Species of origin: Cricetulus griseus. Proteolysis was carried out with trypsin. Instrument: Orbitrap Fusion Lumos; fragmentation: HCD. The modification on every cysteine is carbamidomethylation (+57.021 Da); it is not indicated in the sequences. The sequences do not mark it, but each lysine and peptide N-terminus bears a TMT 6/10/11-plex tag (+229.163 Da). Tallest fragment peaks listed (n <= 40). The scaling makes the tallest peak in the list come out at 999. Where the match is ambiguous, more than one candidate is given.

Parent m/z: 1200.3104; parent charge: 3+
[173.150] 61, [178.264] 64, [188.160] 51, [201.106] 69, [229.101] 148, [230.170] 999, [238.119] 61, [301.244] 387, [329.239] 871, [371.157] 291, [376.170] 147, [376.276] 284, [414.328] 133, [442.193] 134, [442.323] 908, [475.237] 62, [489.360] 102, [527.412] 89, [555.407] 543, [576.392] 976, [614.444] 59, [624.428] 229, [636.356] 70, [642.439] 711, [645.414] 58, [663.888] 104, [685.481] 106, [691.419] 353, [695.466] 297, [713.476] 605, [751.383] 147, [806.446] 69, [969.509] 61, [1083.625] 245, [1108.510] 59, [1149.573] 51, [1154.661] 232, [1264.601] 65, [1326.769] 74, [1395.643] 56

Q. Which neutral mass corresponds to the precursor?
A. First m/z − 1.00728, then × 3: 3597.909 Da.

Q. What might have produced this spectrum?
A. VIISAPSADAPMFVMGVNQDKYDN[Deamidated]SLK, 99%

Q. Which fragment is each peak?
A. 230.170 -> whole tag, 576.392 -> y3, 442.323 -> b2, 329.239 -> b1, 642.439 -> b4, 713.476 -> b5, 555.407 -> b3, 301.244 -> a1, 691.419 -> y4, 695.466 -> b5-H2O, 371.157 -> int. PSAD, 376.276 -> y1, 1083.625 -> b9, 1154.661 -> b10, 624.428 -> b4-H2O, 229.101 -> int. PM, 376.170 -> int. PMF, 751.383 -> int. DKYD, 442.193 -> int. PSADA, 414.328 -> a2, 685.481 -> a5, 663.888 -> y7^2, 489.360 -> y2, 527.412 -> a3, 1326.769 -> y7, 636.356 -> int. DKY, 806.446 -> y5, 201.106 -> int. PM-CO, 475.237 -> int. PMFV, 969.509 -> y6, 614.444 -> a4

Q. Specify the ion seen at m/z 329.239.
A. Identity of m/z 329.239: b1 - the first residue (V), charge 1+.